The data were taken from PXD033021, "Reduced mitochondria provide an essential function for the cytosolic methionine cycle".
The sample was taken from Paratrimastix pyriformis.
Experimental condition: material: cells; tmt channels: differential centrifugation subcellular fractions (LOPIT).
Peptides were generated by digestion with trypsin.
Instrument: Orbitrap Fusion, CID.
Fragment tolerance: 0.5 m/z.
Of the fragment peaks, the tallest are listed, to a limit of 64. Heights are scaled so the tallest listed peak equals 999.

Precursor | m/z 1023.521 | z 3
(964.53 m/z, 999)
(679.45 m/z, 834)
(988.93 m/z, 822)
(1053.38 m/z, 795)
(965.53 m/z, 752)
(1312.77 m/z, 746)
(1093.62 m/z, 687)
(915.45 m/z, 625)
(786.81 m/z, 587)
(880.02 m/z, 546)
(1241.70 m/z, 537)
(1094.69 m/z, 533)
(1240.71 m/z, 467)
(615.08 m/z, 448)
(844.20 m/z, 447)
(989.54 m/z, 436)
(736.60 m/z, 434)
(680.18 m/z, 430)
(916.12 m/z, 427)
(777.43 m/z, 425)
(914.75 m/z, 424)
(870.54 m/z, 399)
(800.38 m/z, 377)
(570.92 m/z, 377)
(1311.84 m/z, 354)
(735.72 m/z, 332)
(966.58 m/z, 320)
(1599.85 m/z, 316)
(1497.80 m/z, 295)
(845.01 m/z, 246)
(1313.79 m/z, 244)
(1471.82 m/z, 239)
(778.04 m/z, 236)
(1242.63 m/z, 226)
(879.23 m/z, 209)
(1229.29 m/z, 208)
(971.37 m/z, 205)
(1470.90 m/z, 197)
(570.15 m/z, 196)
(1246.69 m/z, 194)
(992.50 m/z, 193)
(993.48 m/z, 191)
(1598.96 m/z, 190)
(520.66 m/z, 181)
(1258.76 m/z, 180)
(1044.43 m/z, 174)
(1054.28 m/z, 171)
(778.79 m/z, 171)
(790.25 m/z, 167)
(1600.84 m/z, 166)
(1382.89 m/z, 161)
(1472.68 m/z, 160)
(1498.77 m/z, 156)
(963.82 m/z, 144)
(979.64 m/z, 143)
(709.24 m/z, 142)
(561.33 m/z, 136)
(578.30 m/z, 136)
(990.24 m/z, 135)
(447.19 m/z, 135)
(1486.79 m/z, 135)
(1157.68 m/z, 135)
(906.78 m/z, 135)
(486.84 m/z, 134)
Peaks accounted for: y(2) +AK[TMT6plex] 447.19; y(3) +M 578.30; y(4) +M 709.24; y(7) +PAS 964.53; y(8) +E 1093.62; y(9) +F 1240.71; y(11) +AA 1382.89; y(12) +N[Deamidated] 1497.80; y(13) +T 1598.96; y(13)^2 800.38; b(6) 971.37; b(8) +SV 1157.68; b(9)^2 +A 615.08; b(10)^2 +E 679.45; b(11) +I 1470.90; b(12)^2 +T 786.81; b(13)^2 +N[Deamidated] 844.20; b(15)^2 +AA 915.45; b(16)^2 +F 988.93; b(17)^2 +E 1053.38; y(3)-NH3 561.33; b(16)-H2O^2 979.64; y(10) or b(22)^2 1311.84; y(7) 13C 965.53; y(8) 13C 1094.69; y(12) 13C 1498.77
Proposed sequence: [TMT6plex]-AYHEQLSVAEITN[Deamidated]AAFEPASMMAK[TMT6plex] (moderate, 70%) / [TMT6plex]-AYHEQ[Deamidated]LSVAEITNAAFEPASMMAK[TMT6plex] (very low, 20%)
From protein: Tubulin alpha chain (PAPYR_3322, A0ABQ8UMB2)
Residues: 281-304
Taxon: Paratrimastix pyriformis
Measured neutral mass: 3067.541 Da